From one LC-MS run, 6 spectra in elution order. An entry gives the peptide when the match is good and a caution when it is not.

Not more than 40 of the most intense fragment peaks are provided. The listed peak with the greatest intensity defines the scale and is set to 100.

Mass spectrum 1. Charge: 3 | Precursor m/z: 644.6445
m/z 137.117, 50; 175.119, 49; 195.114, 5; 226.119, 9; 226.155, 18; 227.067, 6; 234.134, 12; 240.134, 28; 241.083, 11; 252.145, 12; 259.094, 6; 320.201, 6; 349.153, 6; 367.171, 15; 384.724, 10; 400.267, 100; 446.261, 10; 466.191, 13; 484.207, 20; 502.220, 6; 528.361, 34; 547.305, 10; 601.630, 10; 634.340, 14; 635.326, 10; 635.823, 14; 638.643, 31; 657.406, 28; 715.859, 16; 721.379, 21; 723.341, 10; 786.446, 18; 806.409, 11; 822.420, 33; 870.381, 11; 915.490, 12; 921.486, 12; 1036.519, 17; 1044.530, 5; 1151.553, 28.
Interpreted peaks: 175.119 (y1), 400.267 (y3), 528.361 (y4), 657.406 (y5), 786.446 (y6), 915.490 (y7), 1044.530 (y8), 715.859 (y11++), 601.630 (y14+++), 502.220 (b4), 320.201 (y5-H2O++), 384.724 (y6-H2O++), 227.067 (b2-H2O), 484.207 (b4-H2O), 870.381 (b7-H2O), 638.643 (parent-H2O+++), 226.155 (KP internal), 241.083 (EE-H2O internal), 259.094 (EE internal)
Call: EDKEKEEEEEEKPKR [very strong, 99%]
Theoretical neutral mass: 1930.9120 Da
Precursor mass error: -0.2 ppm
Bond coverage: 9 of 14
Residues the ladder does not order: D2-E4, K5-E7, P13-K14

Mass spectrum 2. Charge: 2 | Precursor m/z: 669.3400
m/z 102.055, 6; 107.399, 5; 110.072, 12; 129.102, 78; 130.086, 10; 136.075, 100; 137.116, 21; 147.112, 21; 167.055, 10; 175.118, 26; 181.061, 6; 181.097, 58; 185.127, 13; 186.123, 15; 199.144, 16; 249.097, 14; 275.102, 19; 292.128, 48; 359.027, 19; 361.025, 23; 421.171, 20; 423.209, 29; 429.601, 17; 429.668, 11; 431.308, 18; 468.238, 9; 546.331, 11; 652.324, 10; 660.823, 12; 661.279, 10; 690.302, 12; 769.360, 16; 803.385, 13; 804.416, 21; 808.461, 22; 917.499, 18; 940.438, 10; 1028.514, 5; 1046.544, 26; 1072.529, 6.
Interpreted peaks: 147.112 (y1), 431.308 (y3), 546.331 (y4), 804.416 (y6), 917.499 (y7), 1046.544 (y8), 292.128 (b2), 421.171 (b3), 129.102 (y1-H2O), 130.086 (y1-NH3), 275.102 (b2-NH3), 660.823 (parent-NH3++), 102.055 (immonium E), 136.075 (immonium Y)
Call: YQEIEEDRKK [very strong, 99%]
Theoretical neutral mass: 1336.6623 Da
Precursor mass error: +2.4 ppm
Bond coverage: 6 of 9
Residues the ladder does not order: Y1-Q2, R8-K9

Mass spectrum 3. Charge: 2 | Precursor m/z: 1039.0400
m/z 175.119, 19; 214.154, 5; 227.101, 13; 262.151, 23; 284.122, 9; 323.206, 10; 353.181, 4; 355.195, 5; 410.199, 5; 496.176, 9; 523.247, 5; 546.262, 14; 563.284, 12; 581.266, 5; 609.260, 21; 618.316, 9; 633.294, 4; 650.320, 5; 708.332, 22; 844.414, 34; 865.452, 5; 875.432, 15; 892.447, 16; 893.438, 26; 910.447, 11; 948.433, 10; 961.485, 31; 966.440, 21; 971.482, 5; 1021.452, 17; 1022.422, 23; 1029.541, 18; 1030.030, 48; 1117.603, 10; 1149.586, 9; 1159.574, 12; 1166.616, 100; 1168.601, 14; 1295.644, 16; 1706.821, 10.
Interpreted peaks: 175.119 (y1), 262.151 (y2), 618.316 (y5), 844.414 (y7), 1166.616 (y10), 1295.644 (y11), 910.447 (b8), 1149.586 (y10-NH3), 353.181 (b3-NH3), 410.199 (b4-NH3), 892.447 (b8-H2O), 893.438 (b8-NH3), 214.154 (a2), 1029.541 (parent-H2O++), 1030.030 (parent-NH3++), 227.101 (PE internal), 284.122 (GPE internal), 323.206 (PPK internal), 355.195 (PEK internal)
Call: QLQGPEKEPPKPEQVESR with an M+1 precursor [strong, 90%]
Theoretical neutral mass: 2075.0647 Da
Bond coverage: 6 of 17
Residues the ladder does not order: Q1-K7, P9-K11, P12-E13, Q14-E16

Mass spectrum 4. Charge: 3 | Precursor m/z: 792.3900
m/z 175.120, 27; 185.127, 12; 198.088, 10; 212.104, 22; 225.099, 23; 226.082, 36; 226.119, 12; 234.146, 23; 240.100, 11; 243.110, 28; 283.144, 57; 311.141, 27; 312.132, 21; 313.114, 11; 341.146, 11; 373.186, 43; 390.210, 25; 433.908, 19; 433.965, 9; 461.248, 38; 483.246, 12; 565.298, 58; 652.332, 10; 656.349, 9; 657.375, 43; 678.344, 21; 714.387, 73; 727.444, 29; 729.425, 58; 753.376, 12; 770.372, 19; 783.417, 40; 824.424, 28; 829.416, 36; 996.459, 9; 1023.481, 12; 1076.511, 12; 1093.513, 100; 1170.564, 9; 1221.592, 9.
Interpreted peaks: 234.146 (y2), 565.298 (y5), 652.332 (y6), 753.376 (y7), 996.459 (y9), 1093.513 (y10), 1221.592 (y11), 243.110 (b2), 225.099 (b2-H2O), 226.082 (b2-NH3), 312.132 (b3-H2O), 313.114 (b3-NH3), 226.119 (PAG internal), 341.146 (PNE internal)
Call: QNSPAGNKENIKPNETSPSFSK with an M+1 precursor [weak, 40%] / QNSPAGN[Deamidated]KENIKPNETSPSFSK [very weak, 30%] / QNSPAGNKEN[Deamidated]IKPNETSPSFSK [very weak, 20%]

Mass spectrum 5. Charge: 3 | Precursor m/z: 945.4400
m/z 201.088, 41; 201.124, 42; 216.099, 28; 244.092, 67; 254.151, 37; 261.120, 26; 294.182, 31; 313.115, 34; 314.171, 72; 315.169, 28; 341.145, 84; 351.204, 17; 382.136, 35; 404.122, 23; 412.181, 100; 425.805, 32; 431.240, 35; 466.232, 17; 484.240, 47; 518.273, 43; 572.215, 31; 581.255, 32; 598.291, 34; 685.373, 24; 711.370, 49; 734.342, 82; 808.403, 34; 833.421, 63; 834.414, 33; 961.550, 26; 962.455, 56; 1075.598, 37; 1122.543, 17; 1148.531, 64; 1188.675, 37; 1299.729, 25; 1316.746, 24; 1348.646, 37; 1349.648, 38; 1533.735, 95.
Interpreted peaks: 294.182 (y2), 431.240 (y3), 518.273 (y4), 734.342 (y6), 833.421 (y7), 962.455 (y8), 1148.531 (y9), 1348.646 (y11), 1533.735 (y13), 1122.543 (y20++), 244.092 (b3), 404.122 (b4), 572.215 (b6-H2O), 216.099 (a3), 201.124 (VT internal), 254.151 (VPG internal), 484.240 (PGVTE internal), 1349.648 (y11 isotope)
Call: DGAC[Carbamidomethyl]SVPGVTENLGQSLWEVSESHFK with an M+1 precursor [strong, 90%]
Theoretical neutral mass: 2832.3025 Da
Bond coverage: 12 of 25
Residues the ladder does not order: D1-A3, S5-V6, P7-L13, G14-Q15, S16-L17, S21-E22, F25-K26

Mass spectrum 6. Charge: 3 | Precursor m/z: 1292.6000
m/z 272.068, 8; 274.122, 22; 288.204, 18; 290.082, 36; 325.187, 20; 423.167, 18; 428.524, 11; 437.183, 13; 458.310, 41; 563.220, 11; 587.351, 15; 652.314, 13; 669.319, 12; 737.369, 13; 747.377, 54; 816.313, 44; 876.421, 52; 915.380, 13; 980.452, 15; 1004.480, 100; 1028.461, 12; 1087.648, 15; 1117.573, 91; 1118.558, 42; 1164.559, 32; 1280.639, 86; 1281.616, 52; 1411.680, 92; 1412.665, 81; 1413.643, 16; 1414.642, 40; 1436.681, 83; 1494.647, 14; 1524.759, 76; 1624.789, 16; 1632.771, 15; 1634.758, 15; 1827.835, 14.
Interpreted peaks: 288.204 (y2), 458.310 (y4), 587.351 (y5), 747.377 (y6), 876.421 (y7), 1004.480 (y8), 1117.573 (y9), 1280.639 (y10), 1411.680 (y11), 1524.759 (y12), 1164.559 (b11), 1436.681 (b14), 1632.771 (b16), 272.068 (C[Carbamidomethyl]E-H2O internal), 290.082 (C[Carbamidomethyl]E internal), 325.187 (QPV internal)
Call: NTLQADAAHLESGQPVQC[Carbamidomethyl]ESDVIMYIQEC[Carbamidomethyl]EGLIR with an M+1 precursor [weak, 55%] / NTLQADAAHLESGQPVQ[Deamidated]C[Carbamidomethyl]ESDVIMYIQEC[Carbamidomethyl]EGLIR [very weak, 35%]
The extra dalton could be deamidation or an isotope peak.

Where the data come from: The sample analysed here came from Homo sapiens. Sample conditions: material: eutopic endometrial stromal cells; method: SILAC spike-in standard, Q Exactive LC-MS/MS. The peptides come from proteins digested with trypsin. Fragmented using HCD.